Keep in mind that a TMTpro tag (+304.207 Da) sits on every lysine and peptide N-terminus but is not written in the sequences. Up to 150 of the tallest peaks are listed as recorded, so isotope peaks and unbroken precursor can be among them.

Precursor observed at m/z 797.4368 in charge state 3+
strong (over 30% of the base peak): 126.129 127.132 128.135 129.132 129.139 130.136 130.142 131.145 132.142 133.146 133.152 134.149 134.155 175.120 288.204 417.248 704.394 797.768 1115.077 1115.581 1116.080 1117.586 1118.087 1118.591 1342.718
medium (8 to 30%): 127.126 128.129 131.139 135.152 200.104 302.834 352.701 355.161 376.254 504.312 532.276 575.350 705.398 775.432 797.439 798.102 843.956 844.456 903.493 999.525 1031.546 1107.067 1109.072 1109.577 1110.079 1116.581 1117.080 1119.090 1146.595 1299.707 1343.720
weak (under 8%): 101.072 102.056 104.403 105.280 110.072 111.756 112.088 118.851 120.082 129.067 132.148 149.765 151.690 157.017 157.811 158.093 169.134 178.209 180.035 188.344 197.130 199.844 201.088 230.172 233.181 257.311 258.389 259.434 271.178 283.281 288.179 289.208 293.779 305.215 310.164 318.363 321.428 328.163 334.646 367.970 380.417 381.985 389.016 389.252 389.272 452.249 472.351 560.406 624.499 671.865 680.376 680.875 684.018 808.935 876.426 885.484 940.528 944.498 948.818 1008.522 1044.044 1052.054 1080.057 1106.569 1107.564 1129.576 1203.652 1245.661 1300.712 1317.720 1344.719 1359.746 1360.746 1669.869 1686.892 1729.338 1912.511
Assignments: 175.12 = y1 +R, 288.20 = y2 +L, 417.25 = y3 +E, 532.28 = y4 +D, 1359.75 = y11, 680.38 = y11²⁺, 1686.89 = y14 +AQQ, 843.96 = y14²⁺, 376.25 = b1 +A, 504.31 = b2 +Q, 575.35 = b3 +A, 704.39 = b4 +E, 775.43 = b5 +A, 903.49 = b6 +Q, 1031.55 = b7 +Q, 1052.05 = b16²⁺, 158.09 = y1-NH3, 271.18 = y2-NH3, 999.53 = y8-NH3, 1146.60 = y9-NH3, 1245.66 = y10-NH3, 1342.72 = y11-NH3, 671.87 = y11-NH3²⁺, 1669.87 = y14-NH3, 885.48 = b6-H2O, 797.44 = precursor³⁺, 169.13 = int. PV-CO, 197.13 = int. PV, 200.10 = int. QA, 201.09 = int. AE, 328.16 = int. AQQ, 101.07 = imm Q, 102.06 = imm E, 112.09 = imm R-NH3, 120.08 = imm F, 305.22 = intact tag, 126.13 = tag reporter, 127.13 = tag reporter, 127.13 = tag reporter, 128.13 = tag reporter, 128.14 = tag reporter, 129.13 = tag reporter, 129.14 = tag reporter, 130.14 = tag reporter, 130.14 = tag reporter, 131.14 = tag reporter, 131.15 = tag reporter, 132.14 = tag reporter, 132.15 = tag reporter, 133.15 = tag reporter, 133.15 = tag reporter, 134.15 = tag reporter, 134.16 = tag reporter, 135.15 = tag reporter, 289.21 = y2+i, 680.88 = y11²⁺+i, 705.40 = b4+i, 797.77 = precursor³⁺+i, 798.10 = precursor³⁺+2i, 844.46 = y14²⁺+i, 1343.72 = y11-NH3+i, 1344.72 = y11-NH3+2i, 1360.75 = y11+i
Leading candidate: AQAEAQQPVFNTLRDELR
P(correct): 99%
Modifications: only the fixed ones | Calculated monoisotopic mass: 2389.2675 Da | Bonds covered: 11 of 17 | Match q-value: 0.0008 | From protein: Plectin (Plec, Q9QXS1) | Location: 1282-1299 | Organism: Mus musculus | Residues whose order the peaks leave open: P8-R14

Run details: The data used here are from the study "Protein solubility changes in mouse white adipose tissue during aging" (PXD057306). Species sampled: Mus musculus. The study examines how protein solubility (the insoluble proteome) changes in mouse white adipose tissue with aging. Soluble and insoluble tissue fractions were labeled with 18-plex TMT, pooled into one mix, and analyzed as a series of basic pH reverse phase fractions. Sample conditions: run type: fraction series; material: white adipose tissue; fraction: basic pH reverse phase fraction 26. The enzyme used for digestion was trypsin. Instrument: Q Exactive HF, HCD.